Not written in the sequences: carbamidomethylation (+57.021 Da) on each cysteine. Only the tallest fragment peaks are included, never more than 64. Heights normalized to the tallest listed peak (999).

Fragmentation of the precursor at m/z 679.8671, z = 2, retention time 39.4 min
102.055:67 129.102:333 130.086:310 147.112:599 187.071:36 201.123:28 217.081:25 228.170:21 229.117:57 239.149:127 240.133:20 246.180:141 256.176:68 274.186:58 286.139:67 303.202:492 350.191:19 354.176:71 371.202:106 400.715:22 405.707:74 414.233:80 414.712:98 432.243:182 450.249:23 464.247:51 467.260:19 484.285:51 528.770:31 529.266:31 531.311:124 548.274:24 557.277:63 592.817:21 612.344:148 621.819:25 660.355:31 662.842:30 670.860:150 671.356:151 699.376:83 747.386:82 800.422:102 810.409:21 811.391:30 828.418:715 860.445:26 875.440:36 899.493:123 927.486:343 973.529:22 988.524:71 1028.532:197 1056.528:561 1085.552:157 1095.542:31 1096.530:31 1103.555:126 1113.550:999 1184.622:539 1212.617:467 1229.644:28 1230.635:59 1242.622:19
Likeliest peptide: VRN(deam)LQSEVEGVK [0.99]
Modified residues: deamidation on N3
Monoisotopic mass: 1357.7201 Da
Precursor mass error: -0.4 ppm
Source protein: Vesicle-associated membrane protein 8 (VAMP8, Q9BV40)
Residues: 13-24
Neutral mass: 1357.720 Da
Fragment assignments: 1113.550 b10, 828.418 b7, 147.112 y1, 1056.528 b9, 1184.622 a11, 303.202 y3, 1212.617 b11, 927.486 b8, 129.102 y1-H2O, 130.086 y1-NH3, 1028.532 a9, 432.243 y4, 1085.552 y10-H2O, 671.356 parent-NH3++, 670.860 parent-H2O++, 612.344 b5, 246.180 y2, 239.149 b2-NH3, 1103.555 y10, 531.311 y5, 899.493 a8, 371.202 b3, 800.422 a7, 414.712 b7++, 699.376 b6, 747.386 y7, 414.233 y4-H2O, 405.707 b7-H2O++, 988.524 y9, 354.176 b3-NH3, 256.176 b2, 102.055 E immonium, 286.139 internal-VEG, 557.277 b10++, 229.117 internal-N(deam)L, 464.247 b8++, 484.285 b4, 875.440 y8, 187.071 internal-EG, 1095.542 b10-H2O, 528.770 b9++, 660.355 y6, 1096.530 b10-NH3, 811.391 b7-NH3, 201.123 internal-N(deam)L-CO, 217.081 internal-SE, 621.819 y11-NH3++, 548.274 b10-H2O++, 228.170 y2-H2O, 810.409 b7-H2O, 467.260 b4-NH3, 350.191 b6++, 1242.622 y11-NH3

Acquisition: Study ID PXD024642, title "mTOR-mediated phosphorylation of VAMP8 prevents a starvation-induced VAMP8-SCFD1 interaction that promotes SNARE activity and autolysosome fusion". The sample originates from Homo sapiens. The proteins underwent trypsin digestion. Instrument: LTQ Orbitrap, HCD.